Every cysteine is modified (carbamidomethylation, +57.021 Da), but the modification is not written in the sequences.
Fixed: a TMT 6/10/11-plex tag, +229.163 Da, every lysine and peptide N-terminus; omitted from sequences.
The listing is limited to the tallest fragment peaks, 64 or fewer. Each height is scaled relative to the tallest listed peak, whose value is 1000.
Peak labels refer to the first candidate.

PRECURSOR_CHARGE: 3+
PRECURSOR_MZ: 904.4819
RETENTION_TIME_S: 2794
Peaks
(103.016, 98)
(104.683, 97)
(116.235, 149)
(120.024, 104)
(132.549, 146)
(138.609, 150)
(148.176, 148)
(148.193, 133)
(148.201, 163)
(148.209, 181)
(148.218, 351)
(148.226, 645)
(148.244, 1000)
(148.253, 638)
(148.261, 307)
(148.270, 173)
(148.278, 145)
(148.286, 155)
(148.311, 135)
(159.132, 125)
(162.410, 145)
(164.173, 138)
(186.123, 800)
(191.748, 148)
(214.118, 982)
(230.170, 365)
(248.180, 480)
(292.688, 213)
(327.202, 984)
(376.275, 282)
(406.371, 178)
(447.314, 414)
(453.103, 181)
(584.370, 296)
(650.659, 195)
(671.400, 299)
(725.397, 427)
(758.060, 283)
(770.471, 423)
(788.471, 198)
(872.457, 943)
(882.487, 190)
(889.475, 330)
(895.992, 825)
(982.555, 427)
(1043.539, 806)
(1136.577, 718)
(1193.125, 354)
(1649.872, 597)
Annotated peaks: 230.17 = tag ion, 292.69 = y3(2+), 327.20 = y4-H2O(2+), 376.28 = y1, 447.31 = y2, 584.37 = y3, 671.40 = y4, 770.47 = y5, 982.56 = y7
Top candidate: NVIIWGNHSSTQYPDVSHAK
Chance of being right: 0.90
Elemental formula: C116[13C]8H189N31[15N]2O35
Calculated mass: 2710.4233 Da
Matched intensity: 21%
Bond coverage: 6 of 19
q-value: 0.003
From protein: Malate dehydrogenase, cytoplasmic (MDH1, Q7YRU4)
Location: 180-199
Taxon: Felis catus
Stretches of unproven order: N1-Y13, P14-D15

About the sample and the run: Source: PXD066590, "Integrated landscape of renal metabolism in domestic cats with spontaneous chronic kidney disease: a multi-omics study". The analysed material came from Felis catus. Proteins were cut into peptides with trypsin. Mass spectrometer used: Orbitrap Fusion Lumos.